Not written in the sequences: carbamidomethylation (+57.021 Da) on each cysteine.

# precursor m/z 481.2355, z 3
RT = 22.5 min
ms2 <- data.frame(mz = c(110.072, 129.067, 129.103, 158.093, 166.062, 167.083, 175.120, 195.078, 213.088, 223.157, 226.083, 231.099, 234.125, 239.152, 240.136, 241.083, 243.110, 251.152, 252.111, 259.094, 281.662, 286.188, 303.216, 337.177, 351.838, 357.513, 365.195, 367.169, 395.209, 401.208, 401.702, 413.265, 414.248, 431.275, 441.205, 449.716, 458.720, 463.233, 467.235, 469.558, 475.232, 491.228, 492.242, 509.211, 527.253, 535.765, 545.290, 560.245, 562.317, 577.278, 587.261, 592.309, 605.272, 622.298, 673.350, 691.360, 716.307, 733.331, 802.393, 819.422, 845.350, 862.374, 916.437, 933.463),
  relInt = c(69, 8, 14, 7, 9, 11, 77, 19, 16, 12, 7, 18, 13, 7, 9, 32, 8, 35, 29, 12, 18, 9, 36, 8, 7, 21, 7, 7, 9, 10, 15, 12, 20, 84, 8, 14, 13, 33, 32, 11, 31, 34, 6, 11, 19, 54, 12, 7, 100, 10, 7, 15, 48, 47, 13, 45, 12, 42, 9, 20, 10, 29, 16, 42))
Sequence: EELHNQEMQKR
Confidence: 99%
Elemental formula: C58H96N20O21S | Theoretical neutral mass: 1440.6780 Da | Error: +4.6 ppm | Backbone bonds with an ion: 9 of 10 | Protein match: Splicing factor, proline- and glutamine-rich (SFPQ, P23246) | Species: Homo sapiens | Observed mass: 1440.685 Da | Order taken from the database: none
Peak identities: 110.07 imm. H, 158.09 y1-NH3, 175.12 y1, 223.16 internal LH-CO, 231.10 a2, 241.08 b2-H2O, 243.11 internal NQ, 251.15 internal LH, 252.11 internal HN, 259.09 b2, 281.66 y4++, 286.19 y2-NH3, 303.22 y2, 337.18 y5-H2O++, 357.51 y8+++, 365.20 internal LHN, 367.17 b6-H2O++, 395.21 y9+++, 401.21 y6-H2O++, 401.70 y6-NH3++, 413.27 y3-H2O, 414.25 y3-NH3, 431.28 y3, 458.72 y7-NH3++, 467.24 y7++, 475.23 precursor-H2O+++, 491.23 b4-H2O, 509.21 internal HNQE, 527.25 y8-NH3++, 535.77 y8++, 545.29 y4-NH3, 562.32 y4, 592.31 y9++, 605.27 b5-H2O, 673.35 y5-H2O, 691.36 y5, 733.33 b6-H2O, 802.39 y6-NH3, 819.42 y6, 862.37 b7-H2O, 916.44 y7-NH3, 933.46 y7

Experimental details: The sample under study is from Homo sapiens. Frag. method: HCD.